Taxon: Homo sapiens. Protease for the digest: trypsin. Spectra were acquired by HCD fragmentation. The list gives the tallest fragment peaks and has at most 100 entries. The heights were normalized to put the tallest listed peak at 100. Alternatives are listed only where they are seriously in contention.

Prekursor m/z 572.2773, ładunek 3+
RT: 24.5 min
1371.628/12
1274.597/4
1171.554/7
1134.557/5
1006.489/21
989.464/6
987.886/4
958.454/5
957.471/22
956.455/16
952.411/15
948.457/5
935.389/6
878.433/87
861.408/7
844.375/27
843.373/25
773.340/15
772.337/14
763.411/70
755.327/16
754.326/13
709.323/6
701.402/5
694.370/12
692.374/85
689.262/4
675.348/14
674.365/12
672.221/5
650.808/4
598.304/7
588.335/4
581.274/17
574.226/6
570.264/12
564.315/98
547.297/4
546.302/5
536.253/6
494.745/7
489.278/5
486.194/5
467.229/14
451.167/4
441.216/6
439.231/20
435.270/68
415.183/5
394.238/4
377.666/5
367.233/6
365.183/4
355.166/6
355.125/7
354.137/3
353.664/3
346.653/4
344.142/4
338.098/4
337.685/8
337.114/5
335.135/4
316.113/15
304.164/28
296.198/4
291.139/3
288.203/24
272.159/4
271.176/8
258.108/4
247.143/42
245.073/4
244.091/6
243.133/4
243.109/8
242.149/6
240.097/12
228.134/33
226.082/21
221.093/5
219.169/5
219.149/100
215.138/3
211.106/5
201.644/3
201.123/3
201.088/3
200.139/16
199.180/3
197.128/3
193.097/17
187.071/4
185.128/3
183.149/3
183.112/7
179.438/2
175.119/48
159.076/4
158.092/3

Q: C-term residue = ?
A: R = arginine.

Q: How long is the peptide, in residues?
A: The peptide has 14 residues.

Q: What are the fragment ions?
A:
y1-17 158.09
DA-28 internal 159.08
y1 175.12
DA internal 187.07
GY-28 internal 193.10
a2 219.15
GY internal 221.09
QE-18 internal 240.10
NQ internal 243.11
QD internal 244.09
b2 247.14
QE internal 258.11
y2-17 271.18
y2 288.20
b3 304.16
GYN internal 335.14
y5-18^2 337.69
y3 435.27
a4 439.23
b4 467.23
NQQD internal 486.19
y8-18^2 494.75
y4-18 546.30
y4-17 547.30
y4 564.32
b5 581.27
y5-18 674.37
y5-17 675.35
y5 692.37
b6 709.32
y6 763.41
y7-17 861.41
y7 878.43
b8-17 935.39
b8 952.41
y8-17 989.46
y8 1006.49
y9 1134.56

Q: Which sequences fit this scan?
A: FVGYNQQDAQEFLR
Confidence: 99%